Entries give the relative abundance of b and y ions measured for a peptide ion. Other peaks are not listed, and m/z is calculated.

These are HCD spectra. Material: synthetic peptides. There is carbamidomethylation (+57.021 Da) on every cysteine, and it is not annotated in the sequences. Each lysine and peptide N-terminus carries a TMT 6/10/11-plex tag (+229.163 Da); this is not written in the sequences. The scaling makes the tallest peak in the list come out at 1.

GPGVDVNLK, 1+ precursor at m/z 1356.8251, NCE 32
mz 287.1917 intens 0.140 (b(1))
mz 376.2757 intens 0.320 (y(1))
mz 441.2659 intens 0.070 (b(3))
mz 489.3598 intens 0.220 (y(2))
mz 540.3343 intens 0.160 (b(4))
mz 603.4027 intens 0.280 (y(3))
mz 655.3613 intens 1.000 (b(5))
mz 702.4711 intens 0.540 (y(4))
mz 754.4297 intens 0.250 (b(6))
mz 817.4981 intens 0.200 (y(5))
mz 868.4726 intens 0.510 (b(7))
mz 916.5665 intens 0.030 (y(6))
mz 981.5566 intens 0.350 (b(8))
mz 1070.6407 intens 0.420 (y(8))

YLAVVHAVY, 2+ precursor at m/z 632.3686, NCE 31
mz 182.0812 intens 0.010 (y(1))
mz 393.2336 intens 0.010 (b(1))
mz 456.7789 intens 1.000 (b(6) 2+)
mz 489.2456 intens 0.040 (y(4))
mz 492.2974 intens 0.790 (b(7) 2+)
mz 506.3176 intens 0.030 (b(2))
mz 541.8316 intens 0.170 (b(8) 2+)
mz 577.3547 intens 0.100 (b(3))
mz 676.4232 intens 0.340 (b(4))
mz 775.4915 intens 0.820 (b(5))
mz 912.5505 intens 0.020 (b(6))

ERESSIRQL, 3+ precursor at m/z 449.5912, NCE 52
mz 132.1019 intens 0.471 (y(1))
mz 258.1606 intens 0.510 (b(2) 2+)
mz 260.1605 intens 0.078 (y(2))
mz 322.6819 intens 0.235 (b(3) 2+)
mz 359.2128 intens 1.000 (b(1))
mz 366.1979 intens 0.333 (b(4) 2+)
mz 409.7139 intens 0.431 (b(5) 2+)
mz 416.2616 intens 0.392 (y(3))
mz 466.2560 intens 0.098 (b(6) 2+)
mz 515.3139 intens 0.059 (b(2))
mz 529.3456 intens 0.078 (y(4))
mz 616.3777 intens 0.098 (y(5))
mz 703.4097 intens 0.118 (y(6))
mz 731.3885 intens 0.078 (b(4))
mz 818.4205 intens 0.078 (b(5))
mz 832.4523 intens 0.039 (y(7))
mz 931.5046 intens 0.039 (b(6))

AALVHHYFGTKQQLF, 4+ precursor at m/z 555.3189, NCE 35
mz 166.0863 intens 0.570 (y(1))
mz 279.1703 intens 0.190 (y(2))
mz 301.2073 intens 0.030 (b(1))
mz 341.1975 intens 0.020 (b(7) 3+)
mz 361.2315 intens 0.180 (b(5) 2+)
mz 372.2444 intens 0.100 (b(2))
mz 390.2203 intens 0.030 (b(8) 3+)
mz 409.2275 intens 0.060 (b(9) 3+)
mz 429.7610 intens 0.990 (b(6) 2+)
mz 485.3285 intens 0.260 (b(3))
mz 497.3002 intens 0.230 (y(6) 2+)
mz 511.2927 intens 0.790 (b(7) 2+)
mz 561.9960 intens 1.000 (b(11) 3+)
mz 584.3969 intens 0.520 (b(4))
mz 584.8269 intens 0.240 (b(8) 2+)
mz 599.3451 intens 0.060 (y(8) 2+)
mz 604.6822 intens 0.740 (b(12) 3+)
mz 613.3376 intens 0.210 (b(9) 2+)
mz 647.3684 intens 0.860 (b(13) 3+)
mz 663.8615 intens 0.030 (b(10) 2+)
mz 685.0631 intens 0.040 (b(14) 3+)
mz 721.4558 intens 0.770 (b(5))
mz 858.5147 intens 0.040 (b(6))
mz 892.5453 intens 0.030 (y(5))

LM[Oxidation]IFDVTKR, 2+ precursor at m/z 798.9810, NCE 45
mz 175.1190 intens 0.750 (y(1))
mz 343.2543 intens 1.000 (b(1))
mz 366.7501 intens 0.110 (y(4) 2+)
mz 490.2897 intens 0.120 (b(2))
mz 497.7978 intens 0.020 (y(6) 2+)
mz 532.3768 intens 0.220 (y(2))
mz 603.3737 intens 0.020 (b(3))
mz 633.4245 intens 0.140 (y(3))
mz 732.4929 intens 0.890 (y(4))
mz 847.5199 intens 0.120 (y(5))
mz 865.4691 intens 0.030 (b(5))
mz 994.5883 intens 0.190 (y(6))
mz 1107.6724 intens 0.130 (y(7))

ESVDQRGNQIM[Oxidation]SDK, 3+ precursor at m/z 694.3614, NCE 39
mz 359.2128 intens 0.250 (b(1))
mz 376.2757 intens 0.643 (y(1))
mz 446.2448 intens 0.107 (b(2))
mz 472.7536 intens 0.107 (b(6) 2+)
mz 491.3027 intens 0.143 (y(2))
mz 545.3132 intens 0.143 (b(3))
mz 558.2858 intens 0.036 (b(8) 2+)
mz 578.3347 intens 0.179 (y(3))
mz 622.3151 intens 0.107 (b(9) 2+)
mz 660.3402 intens 1.000 (b(4))
mz 678.8571 intens 0.071 (b(10) 2+)
mz 711.3721 intens 0.179 (y(10) 2+)
mz 725.3701 intens 0.036 (y(4))
mz 788.3987 intens 0.036 (b(5))
mz 853.4043 intens 0.036 (b(13) 2+)

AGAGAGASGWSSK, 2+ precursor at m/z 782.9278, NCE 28
mz 301.2073 intens 1.000 (b(1))
mz 358.2288 intens 0.490 (b(2))
mz 376.2757 intens 0.650 (y(1))
mz 429.2659 intens 0.790 (b(3))
mz 463.3078 intens 0.590 (y(2))
mz 486.2874 intens 0.410 (b(4))
mz 550.3398 intens 0.920 (y(3))
mz 557.3245 intens 0.730 (b(5))
mz 614.3459 intens 0.380 (b(6))
mz 685.3831 intens 0.760 (b(7))
mz 736.4191 intens 0.260 (y(4))
mz 772.4151 intens 0.470 (b(8))
mz 793.4406 intens 0.590 (y(5))
mz 829.4365 intens 0.330 (b(9))
mz 880.4726 intens 0.600 (y(6))
mz 951.5097 intens 0.190 (y(7))
mz 1008.5312 intens 0.770 (y(8))
mz 1015.5159 intens 0.290 (b(10))
mz 1079.5682 intens 0.230 (y(9))
mz 1102.5479 intens 0.280 (b(11))
mz 1136.5897 intens 0.510 (y(10))
mz 1189.5800 intens 0.130 (b(12))
mz 1207.6268 intens 0.340 (y(11))
mz 1264.6483 intens 0.400 (y(12))

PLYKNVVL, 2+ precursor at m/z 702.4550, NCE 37
mz 231.1703 intens 0.080 (y(2))
mz 327.2230 intens 0.020 (b(1))
mz 440.3070 intens 0.240 (b(2))
mz 480.8178 intens 0.180 (b(4) 2+)
mz 537.8392 intens 0.820 (b(5) 2+)
mz 587.3734 intens 1.000 (b(6) 2+)
mz 603.3704 intens 0.140 (b(3))
mz 636.9077 intens 0.530 (b(7) 2+)
mz 801.5396 intens 0.120 (y(5))
mz 960.6282 intens 0.010 (b(4))
mz 964.6029 intens 0.120 (y(6))
mz 1074.6711 intens 0.030 (b(5))
mz 1077.6869 intens 0.030 (y(7))